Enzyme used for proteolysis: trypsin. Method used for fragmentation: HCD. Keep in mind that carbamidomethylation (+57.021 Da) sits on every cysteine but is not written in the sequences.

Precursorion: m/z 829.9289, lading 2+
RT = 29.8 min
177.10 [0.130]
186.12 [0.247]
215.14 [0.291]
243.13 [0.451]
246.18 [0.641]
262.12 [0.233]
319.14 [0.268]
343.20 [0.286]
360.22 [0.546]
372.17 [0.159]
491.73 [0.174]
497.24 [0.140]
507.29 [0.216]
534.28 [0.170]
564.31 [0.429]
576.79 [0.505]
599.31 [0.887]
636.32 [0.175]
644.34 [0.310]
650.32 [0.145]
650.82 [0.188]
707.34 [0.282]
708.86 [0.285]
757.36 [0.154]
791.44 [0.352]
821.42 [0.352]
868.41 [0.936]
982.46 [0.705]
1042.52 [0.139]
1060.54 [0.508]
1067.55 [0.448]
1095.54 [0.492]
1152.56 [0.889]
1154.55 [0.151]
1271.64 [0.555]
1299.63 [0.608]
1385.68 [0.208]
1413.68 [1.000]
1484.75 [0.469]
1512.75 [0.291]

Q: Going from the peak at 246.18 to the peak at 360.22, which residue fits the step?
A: The interval measures 114.04 and matches asparagine (N), residue mass 114.04.

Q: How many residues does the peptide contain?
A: A total of 15 residues.

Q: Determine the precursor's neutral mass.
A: Take the m/z, subtract 1.00728, multiply what remains by 2, and you get 1657.843 Da.

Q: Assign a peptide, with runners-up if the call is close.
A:
#1 LEEARPGDNIGFNVK, 0.99

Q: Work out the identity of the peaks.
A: 215.14 a2, 243.13 b2, 246.18 y2, 262.12 FN internal, 319.14 GFN internal, 343.20 y3-NH3, 360.22 y3, 372.17 b3, 491.73 b9++, 497.24 PGDNI internal, 507.29 y4, 564.31 y5, 576.79 b11++, 599.31 b5, 644.34 y12++, 650.32 b12++, 707.34 b13++, 708.86 y13++, 791.44 y7, 821.42 precursor-NH3++, 868.41 b8, 982.46 b9, 1060.54 y10, 1067.55 a10, 1095.54 b10, 1152.56 b11, 1271.64 a12, 1299.63 b12, 1385.68 a13, 1413.68 b13, 1484.75 a14, 1512.75 b14

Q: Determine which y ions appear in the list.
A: y2, y3, y4, y5, y7, y10, y12 and y13.

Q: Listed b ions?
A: b2, b3, b5, b8, b9, b10, b11, b12, b13 and b14.

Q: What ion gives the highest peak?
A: The peak at m/z 1413.68 is the ion b13, which here means the first 13 residues (LEEARPGDNIGFN), charge 1+.